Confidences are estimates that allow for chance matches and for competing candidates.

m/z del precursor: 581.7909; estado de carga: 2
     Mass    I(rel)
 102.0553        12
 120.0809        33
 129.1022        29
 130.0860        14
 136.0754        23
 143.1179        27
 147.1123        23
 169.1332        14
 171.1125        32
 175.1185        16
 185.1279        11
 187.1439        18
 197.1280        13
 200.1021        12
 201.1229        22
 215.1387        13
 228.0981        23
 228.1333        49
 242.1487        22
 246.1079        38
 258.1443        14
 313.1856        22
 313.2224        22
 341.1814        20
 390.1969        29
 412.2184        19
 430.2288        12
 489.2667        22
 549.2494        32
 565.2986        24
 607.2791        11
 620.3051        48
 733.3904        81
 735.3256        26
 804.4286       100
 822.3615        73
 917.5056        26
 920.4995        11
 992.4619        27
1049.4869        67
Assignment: IGGLSWGTDEK [99%]
Monoisotopic mass: 1161.5666 Da; Intensity explained: 38%; Bonds covered: 7 of 10; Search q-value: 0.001; Observed mass: 1161.567 Da; Cleavage: one end was not made by the enzyme; Residues whose order the peaks leave open: G7-E10
Annotated peaks:
102.0553,imm. E
129.1022,y1-H2O
130.0860,y1-NH3
143.1179,a2
147.1123,y1
171.1125,b2
228.1333,b3
258.1443,y2-H2O
549.2494,y5
735.3256,y6
822.3615,y7
992.4619,y9
1049.4869,y10

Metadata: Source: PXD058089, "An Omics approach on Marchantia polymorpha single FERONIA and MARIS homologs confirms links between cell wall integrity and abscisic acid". The sample is from Marchantia polymorpha. Sample details: run type: fraction series; material: thallus with rhizoids; pooled conditions: Tak-1, Tak-2, Mpfer-1, Mpmri-1; extract: strong cation exchange fractionation; fraction: SCX fraction 6. Protease used: trypsin. Mass spectrometer Q Exactive Plus, fragmentation HCD.